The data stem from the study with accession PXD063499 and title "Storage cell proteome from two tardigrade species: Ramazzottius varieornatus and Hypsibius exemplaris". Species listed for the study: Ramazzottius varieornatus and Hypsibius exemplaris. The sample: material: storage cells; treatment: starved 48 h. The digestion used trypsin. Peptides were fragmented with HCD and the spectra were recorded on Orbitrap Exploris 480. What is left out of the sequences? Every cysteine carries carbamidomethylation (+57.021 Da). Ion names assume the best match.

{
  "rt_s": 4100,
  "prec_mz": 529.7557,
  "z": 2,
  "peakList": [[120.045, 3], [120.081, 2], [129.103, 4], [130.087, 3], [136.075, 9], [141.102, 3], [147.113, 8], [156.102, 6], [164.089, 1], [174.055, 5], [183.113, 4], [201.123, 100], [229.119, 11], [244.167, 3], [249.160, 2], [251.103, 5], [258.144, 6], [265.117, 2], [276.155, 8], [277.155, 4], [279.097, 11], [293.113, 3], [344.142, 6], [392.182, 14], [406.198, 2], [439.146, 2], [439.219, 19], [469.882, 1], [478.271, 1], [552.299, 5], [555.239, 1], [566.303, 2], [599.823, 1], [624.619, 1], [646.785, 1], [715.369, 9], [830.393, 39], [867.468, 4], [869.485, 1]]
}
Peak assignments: 147.11 y1, 276.16 y2, 439.22 y3, 552.30 y4, 715.37 y5, 830.39 y6, 229.12 b2, 344.14 b3, 129.10 y1-H2O, 130.09 y1-NH3, 258.14 y2-H2O, 201.12 a2, 249.16 internal-YI-CO, 251.10 internal-DY-CO, 265.12 internal-YE-CO, 277.16 internal-YI, 279.10 internal-DY, 293.11 internal-YE, 392.18 internal-IDY, 406.20 internal-IYE, 136.08 imm. Y
Suggested sequence: DIDYIYEK
Confidence: near certain, 99%
Chemical formula: C49H71N9O17
Calculated monoisotopic mass: 1057.4968 Da
Mass error: +0.1 ppm
Bonds covered: 6 of 7
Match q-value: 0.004
Precursor neutral mass: 1057.497 Da
Residues the ladder does not order: D1-I2